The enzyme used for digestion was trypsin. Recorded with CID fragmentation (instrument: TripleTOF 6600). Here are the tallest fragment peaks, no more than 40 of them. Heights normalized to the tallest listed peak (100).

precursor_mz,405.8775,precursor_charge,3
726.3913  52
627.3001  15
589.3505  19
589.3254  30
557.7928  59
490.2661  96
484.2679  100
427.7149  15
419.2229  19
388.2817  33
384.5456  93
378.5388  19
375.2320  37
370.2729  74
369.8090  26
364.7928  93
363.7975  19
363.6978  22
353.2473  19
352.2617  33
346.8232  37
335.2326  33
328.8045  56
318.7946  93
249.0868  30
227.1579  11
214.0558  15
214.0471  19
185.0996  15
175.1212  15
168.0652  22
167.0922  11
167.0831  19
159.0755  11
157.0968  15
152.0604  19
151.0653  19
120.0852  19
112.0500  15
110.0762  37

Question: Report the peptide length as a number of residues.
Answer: The peptide has 10 residues.

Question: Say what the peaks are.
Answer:
y8++	484.2679
y4+	490.2661
parent-CH4SO+++	384.5456
y9++	557.7928
y6+	726.3913
y3+	375.2320
b2+	249.0868
y5+	589.3254
b6++	363.6978
y7-NH3++	419.2229
y1+	175.1212
y7++	427.7149
b5+	627.3001

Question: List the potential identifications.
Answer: {"TM[Oxidation]IQHVDLSR": "99%"}

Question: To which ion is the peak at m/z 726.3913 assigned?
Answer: m/z 726.3913 is labelled y6+, which refers to the last 6 residues (HVDLSR), charge 1+.